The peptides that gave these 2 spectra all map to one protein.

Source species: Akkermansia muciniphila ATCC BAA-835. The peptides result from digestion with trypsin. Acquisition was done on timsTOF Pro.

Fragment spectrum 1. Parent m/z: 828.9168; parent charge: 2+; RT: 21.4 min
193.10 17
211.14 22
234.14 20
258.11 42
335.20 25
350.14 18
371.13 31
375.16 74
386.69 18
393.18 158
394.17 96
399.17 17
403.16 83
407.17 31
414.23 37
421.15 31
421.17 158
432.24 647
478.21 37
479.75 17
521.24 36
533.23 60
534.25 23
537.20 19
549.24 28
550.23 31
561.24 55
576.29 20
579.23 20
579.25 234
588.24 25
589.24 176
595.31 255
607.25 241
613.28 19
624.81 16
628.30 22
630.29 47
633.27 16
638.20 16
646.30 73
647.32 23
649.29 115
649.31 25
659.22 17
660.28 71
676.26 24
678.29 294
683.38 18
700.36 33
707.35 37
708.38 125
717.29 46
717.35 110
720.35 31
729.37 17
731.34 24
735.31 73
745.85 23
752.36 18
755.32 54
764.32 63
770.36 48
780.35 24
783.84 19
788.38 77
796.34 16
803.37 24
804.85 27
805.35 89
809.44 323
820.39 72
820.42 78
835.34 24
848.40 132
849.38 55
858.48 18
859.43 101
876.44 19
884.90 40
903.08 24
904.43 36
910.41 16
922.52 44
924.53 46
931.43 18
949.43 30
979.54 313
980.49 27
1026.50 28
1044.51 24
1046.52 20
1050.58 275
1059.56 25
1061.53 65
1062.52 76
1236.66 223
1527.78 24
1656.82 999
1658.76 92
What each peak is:
234.14: y2
258.11: b3
393.18: a4
403.16: b4-H2O
407.17: internal-GYW
414.23: y4-H2O
421.17: b4
432.24: y4
478.21: internal-AGYW
579.25: a5
589.24: b5-H2O
595.31: y5
607.25: b5
660.28: b6-H2O
678.29: b6
700.36: y12++
708.38: y6
717.29: b7-H2O
720.35: y13-NH3++
735.31: b7
809.44: y7
848.40: b8
922.52: y8
931.43: b9-H2O
949.43: b9
979.54: y9
1044.51: b10-H2O
1050.58: y10
1062.52: b10
1236.66: y11
1527.78: y14
1656.82: precursor
Proposed peptides:
- EAGYWAGLTLYPTSK 99%

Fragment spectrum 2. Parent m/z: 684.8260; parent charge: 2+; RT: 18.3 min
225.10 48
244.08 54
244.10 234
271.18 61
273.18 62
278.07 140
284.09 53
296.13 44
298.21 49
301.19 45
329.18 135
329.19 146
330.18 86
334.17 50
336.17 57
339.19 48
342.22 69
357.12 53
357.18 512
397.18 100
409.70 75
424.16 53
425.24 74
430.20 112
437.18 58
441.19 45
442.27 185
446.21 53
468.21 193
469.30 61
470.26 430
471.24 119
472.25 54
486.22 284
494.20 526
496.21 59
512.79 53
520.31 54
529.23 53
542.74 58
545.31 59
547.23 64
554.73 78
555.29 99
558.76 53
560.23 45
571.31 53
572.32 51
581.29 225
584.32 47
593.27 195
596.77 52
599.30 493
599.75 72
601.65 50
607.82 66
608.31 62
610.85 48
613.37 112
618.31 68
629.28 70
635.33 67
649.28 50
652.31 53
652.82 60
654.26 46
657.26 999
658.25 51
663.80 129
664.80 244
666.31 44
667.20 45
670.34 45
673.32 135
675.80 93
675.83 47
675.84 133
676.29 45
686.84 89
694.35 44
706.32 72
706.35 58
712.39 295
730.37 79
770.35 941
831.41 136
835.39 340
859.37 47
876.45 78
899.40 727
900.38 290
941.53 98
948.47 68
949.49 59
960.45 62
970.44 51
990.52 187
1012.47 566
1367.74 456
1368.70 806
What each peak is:
244.10: b3
329.18: a4
334.17: internal-LYG
357.18: b4
437.18: y3
441.19: y7-H2O++
442.27: a5
469.30: internal-ILEL
470.26: b5
471.24: internal-DILE
494.20: y4
571.31: a6
581.29: b6-H2O
593.27: y5-CH4SO
599.30: b6
657.26: y5
675.83: precursor-H2O++
706.35: y6-CH4SO
712.39: b7
770.35: y6
835.39: y7-CH4SO
899.40: y7
1012.47: y8
Proposed peptides:
- AGDILELYGM(+15.99)DR 99%

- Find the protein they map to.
  TatD-related deoxyribonuclease (Amuc_0988, B2UQT2).

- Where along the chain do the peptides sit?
  EAGYWAGLTLYPTSK (182-196), AGDILELYGMDR (202-213).

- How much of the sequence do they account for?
  10% (27 of 271 residues).